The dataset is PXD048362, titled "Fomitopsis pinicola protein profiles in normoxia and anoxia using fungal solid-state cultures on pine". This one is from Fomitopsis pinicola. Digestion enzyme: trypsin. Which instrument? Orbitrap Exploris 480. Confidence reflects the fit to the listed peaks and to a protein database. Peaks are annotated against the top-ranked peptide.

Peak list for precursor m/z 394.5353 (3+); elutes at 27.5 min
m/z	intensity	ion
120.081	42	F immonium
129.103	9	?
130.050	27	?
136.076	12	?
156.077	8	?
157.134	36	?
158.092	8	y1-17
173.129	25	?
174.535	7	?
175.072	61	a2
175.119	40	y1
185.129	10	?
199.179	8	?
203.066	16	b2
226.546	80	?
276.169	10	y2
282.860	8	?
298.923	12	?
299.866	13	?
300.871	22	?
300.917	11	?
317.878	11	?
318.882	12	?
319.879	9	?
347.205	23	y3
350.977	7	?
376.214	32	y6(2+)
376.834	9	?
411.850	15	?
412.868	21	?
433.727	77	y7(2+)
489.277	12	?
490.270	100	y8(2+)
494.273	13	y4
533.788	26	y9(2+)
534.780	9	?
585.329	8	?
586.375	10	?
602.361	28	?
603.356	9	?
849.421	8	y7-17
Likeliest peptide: DSLDRTFATR
Match confidence: very strong
Modifications: none
Elemental formula: C49H80N16O18
Bond coverage: 8 of 9
Observed mass: 1180.584 Da